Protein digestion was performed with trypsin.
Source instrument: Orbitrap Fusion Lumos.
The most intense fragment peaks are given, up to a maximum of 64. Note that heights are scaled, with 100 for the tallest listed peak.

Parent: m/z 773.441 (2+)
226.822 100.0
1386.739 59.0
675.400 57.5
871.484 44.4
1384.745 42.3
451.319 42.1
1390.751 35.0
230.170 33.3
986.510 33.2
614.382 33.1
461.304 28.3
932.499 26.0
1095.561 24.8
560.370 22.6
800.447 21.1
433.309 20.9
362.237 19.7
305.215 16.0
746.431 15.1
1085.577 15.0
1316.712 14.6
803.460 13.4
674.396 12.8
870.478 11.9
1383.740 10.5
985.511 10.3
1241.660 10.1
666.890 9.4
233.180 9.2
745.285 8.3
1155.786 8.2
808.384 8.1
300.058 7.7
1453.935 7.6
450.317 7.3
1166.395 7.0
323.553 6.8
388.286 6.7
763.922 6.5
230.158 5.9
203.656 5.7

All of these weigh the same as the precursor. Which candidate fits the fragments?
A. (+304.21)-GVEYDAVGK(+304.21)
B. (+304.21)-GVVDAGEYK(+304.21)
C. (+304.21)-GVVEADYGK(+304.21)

B: (+304.21)-GVVDAGEYK(+304.21). Matches (b and y ions) = 5 for A, 14 for B and 7 for C.

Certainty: high
Identified fragments: {"tag ion": 305.215, "b1": 362.237, "a2": 433.309, "y1": 451.319, "b2": 461.304, "b3": 560.370, "y2": 614.382, "b4": 675.400, "b5": 746.431, "y4": 800.447, "b6": 803.460, "y5": 871.484, "b7": 932.499, "y6": 986.510, "y7": 1085.577, "b8": 1095.561}